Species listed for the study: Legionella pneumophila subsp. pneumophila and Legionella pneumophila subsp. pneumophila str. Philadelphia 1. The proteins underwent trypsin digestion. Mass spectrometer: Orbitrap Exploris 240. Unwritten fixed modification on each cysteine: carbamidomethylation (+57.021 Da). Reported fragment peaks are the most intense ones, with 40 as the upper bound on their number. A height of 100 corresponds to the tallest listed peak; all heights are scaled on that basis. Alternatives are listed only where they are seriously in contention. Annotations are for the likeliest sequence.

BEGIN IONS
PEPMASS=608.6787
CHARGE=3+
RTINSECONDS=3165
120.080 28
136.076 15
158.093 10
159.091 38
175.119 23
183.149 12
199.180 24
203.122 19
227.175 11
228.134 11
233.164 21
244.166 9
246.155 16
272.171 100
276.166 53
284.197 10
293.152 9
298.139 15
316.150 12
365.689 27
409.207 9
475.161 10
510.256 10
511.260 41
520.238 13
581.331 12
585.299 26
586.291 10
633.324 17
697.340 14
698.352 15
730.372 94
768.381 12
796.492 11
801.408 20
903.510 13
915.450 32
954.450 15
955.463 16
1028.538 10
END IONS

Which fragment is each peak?
175.12 is y1+; 276.17 is y2+; 520.24 is y4+; 633.32 is y5+; 730.37 is y6+; 365.69 is y6++; 801.41 is y7+; 915.45 is y8+; 1028.54 is y9+; 227.18 is b2+; 284.20 is b3+; 796.49 is b9+; 158.09 is y1-NH3+; 199.18 is a2+; 228.13 is int(LN)

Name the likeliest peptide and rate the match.
ILGLGLSAALNAPIEDTR (99%)

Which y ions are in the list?
y1, y2, y4, y5, y6, y7, y8 and y9.

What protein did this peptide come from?
Propionyl CoA carboxylase beta subunit (lpg1827, Q5ZUH1, Legionella pneumophila), residues 512 to 529.

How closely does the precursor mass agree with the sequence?
By calculation the m/z is 608.6790, which means an error of -0.5 ppm.

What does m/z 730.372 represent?
Ion y6+ is the peak at m/z 730.372: the last 6 residues (PIEDTR), charge 1+.